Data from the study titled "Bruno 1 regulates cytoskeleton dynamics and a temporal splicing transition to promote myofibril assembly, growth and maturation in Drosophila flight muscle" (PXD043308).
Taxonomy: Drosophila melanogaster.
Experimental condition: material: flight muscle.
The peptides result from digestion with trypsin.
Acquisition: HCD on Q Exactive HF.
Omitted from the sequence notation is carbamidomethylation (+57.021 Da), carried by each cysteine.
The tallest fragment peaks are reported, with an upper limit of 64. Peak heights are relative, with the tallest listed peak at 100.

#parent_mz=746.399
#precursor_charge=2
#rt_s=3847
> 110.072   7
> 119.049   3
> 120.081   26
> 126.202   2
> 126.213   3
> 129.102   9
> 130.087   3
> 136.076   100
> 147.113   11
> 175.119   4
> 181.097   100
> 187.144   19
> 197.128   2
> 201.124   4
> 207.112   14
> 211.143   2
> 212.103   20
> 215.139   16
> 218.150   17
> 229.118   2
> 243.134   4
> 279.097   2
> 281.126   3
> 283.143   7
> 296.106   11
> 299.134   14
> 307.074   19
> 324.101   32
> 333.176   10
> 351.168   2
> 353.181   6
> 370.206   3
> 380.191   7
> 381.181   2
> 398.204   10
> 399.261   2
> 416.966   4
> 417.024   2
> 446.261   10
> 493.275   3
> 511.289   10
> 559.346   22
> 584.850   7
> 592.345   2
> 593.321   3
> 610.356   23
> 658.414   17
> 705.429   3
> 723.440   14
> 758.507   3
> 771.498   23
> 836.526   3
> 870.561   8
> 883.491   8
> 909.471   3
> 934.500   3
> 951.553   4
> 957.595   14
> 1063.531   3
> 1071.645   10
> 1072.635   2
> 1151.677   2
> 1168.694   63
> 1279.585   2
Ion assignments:
y1	147.113
y2	218.150
y3	333.176
y4	446.261
y5	559.346
y6	658.414
y7	771.498
y8	870.561
y9	957.595
y10	1071.645
y11	1168.694
y11++	584.850
b2	324.101
y1-H2O	129.102
y1-NH3	130.087
y2-NH3	201.124
y11-NH3	1151.677
a2	296.106
internal PN	212.103
internal ID	229.118
internal PNS-H2O	281.126
internal PNS	299.134
internal PNSV	398.204
internal SVLV	399.261
internal PNSVL	511.289
internal PNSVLV	610.356
immonium Y	136.076
Peptide candidates:
1. YCPNSVLVIIDAK | 99%
Formula: C67H110N16O20S
Share of listed intensity explained: 59%
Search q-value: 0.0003
Measured neutral mass: 1490.783 Da